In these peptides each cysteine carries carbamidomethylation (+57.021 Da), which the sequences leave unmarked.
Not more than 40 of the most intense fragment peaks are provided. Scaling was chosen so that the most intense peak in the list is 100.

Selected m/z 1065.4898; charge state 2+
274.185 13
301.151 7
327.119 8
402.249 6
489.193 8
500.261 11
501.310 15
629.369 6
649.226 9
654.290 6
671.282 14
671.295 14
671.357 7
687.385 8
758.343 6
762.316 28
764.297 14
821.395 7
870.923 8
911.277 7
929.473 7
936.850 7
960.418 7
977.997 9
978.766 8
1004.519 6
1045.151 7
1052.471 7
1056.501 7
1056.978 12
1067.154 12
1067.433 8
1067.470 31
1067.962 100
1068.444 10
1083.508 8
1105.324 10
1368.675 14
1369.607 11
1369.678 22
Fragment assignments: 274.185: y2, 501.310: y4, 629.369: y5, 929.473: y8, 1368.675: y12, 821.395: y14 2+, 870.923: y15 2+, 489.193: b4, 649.226: b5, 762.316: b6, 1056.978: precursor-NH3 2+, 1369.678: y12 isotope
Leading candidate: MEEVCLPDNINEGQVQVR, probability 99%
Formula: C87H144N26O32S2
Calculated mass: 2128.9881 Da
Precursor error: -10.8 ppm
Backbone bonds with an ion: 8 of 17
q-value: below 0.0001
Residues whose order the peaks leave open: M1-E3, P7-I10, N11-G13, V15-Q16, V17-R18

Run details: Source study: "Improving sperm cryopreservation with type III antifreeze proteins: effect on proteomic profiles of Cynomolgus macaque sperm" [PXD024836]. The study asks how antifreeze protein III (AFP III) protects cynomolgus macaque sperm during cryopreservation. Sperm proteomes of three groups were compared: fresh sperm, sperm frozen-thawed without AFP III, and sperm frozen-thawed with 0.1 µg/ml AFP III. Sample details: organism: Macaca fascicularis; material: sperm. Digested with trypsin. Instrument for these spectra: timsTOF Pro.